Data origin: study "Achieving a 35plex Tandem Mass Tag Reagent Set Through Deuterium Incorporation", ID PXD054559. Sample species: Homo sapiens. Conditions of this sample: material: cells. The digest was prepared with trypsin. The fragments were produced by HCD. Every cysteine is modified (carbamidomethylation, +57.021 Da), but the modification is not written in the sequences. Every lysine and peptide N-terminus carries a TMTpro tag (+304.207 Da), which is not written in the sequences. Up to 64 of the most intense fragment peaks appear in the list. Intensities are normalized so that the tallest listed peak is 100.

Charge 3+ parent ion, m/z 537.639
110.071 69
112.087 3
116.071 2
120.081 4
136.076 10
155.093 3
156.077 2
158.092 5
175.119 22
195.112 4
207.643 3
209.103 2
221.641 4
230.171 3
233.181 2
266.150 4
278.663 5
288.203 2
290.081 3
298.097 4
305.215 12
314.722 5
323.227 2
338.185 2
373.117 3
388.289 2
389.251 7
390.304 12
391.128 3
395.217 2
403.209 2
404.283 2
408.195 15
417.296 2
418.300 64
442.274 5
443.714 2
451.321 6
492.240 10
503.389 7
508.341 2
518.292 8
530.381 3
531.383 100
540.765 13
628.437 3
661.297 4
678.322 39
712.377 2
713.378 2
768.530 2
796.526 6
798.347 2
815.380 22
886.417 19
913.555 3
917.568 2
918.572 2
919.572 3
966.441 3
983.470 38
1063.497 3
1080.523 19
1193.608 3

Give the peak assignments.
110.071,Imm-H
112.087,Imm-R-NH3
158.092,y(1)-NH3
175.119,y(1)
195.112,internal PP
209.103,internal AH
266.150,internal PPA
288.203,y(2)
290.081,internal CE
298.097,internal HC
305.215,intact tag
373.117,internal CET-H2O
389.251,y(3)
390.304,a(1)
391.128,internal CET
403.209,internal PPAH
408.195,y(6)^2+
418.300,b(1)
443.714,y(7)^2+
492.240,y(8)^2+
503.389,a(2)
518.292,y(4)
531.383,b(2)
540.765,y(9)^2+
628.437,b(3)
661.297,y(5)-NH3
678.322,y(5)
768.530,a(5)
796.526,b(5)
798.347,y(6)-NH3
815.380,y(6)
886.417,y(7)
966.441,y(8)-NH3
983.470,y(8)
1063.497,y(9)-NH3
1080.523,y(9)
1193.608,y(10)

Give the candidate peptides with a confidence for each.
LLPPAHCETLR [99%]

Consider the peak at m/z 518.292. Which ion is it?
The identity of the m/z 518.292 peak is y(4): the last 4 residues (ETLR), charge 1+.